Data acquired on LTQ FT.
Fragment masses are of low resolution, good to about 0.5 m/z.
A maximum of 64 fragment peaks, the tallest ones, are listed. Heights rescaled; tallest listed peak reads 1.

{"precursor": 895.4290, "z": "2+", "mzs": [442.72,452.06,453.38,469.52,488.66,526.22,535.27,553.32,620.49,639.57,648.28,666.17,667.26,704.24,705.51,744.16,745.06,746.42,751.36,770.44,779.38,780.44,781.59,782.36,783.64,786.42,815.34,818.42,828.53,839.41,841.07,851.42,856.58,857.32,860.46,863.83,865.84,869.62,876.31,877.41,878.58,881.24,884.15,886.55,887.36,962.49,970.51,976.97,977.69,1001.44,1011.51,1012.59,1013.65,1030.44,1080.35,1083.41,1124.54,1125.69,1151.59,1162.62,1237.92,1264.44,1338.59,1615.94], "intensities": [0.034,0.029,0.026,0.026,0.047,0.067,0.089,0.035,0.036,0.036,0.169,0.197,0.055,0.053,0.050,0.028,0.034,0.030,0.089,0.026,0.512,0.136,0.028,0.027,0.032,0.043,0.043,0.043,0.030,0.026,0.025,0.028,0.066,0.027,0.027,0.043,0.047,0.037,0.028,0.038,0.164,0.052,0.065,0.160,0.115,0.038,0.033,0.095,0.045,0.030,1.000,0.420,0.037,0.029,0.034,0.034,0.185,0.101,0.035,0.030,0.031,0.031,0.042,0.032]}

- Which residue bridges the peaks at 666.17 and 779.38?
  Measured gap 113.21 versus residue mass 113.08: a match to leucine or isoleucine (L/I).

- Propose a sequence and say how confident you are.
    (-nh3)-C(cam)HGNTLLPQFLGMYR (prob. 99%)

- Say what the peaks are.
    452.06 b(4)
  526.22 y(4)
  535.27 b(5)-H2O
  648.28 b(6)-H2O
  666.17 b(6)
  667.26 b(6) 13C
  751.36 a(7)
  779.38 b(7)
  780.44 b(7) 13C
  786.42 y(6)
  876.31 b(8)
  886.55 parent-H2O 2+
  1011.51 y(8)
  1012.59 y(8) 13C
  1124.54 y(9)
  1125.69 y(9) 13C
  1151.59 b(10)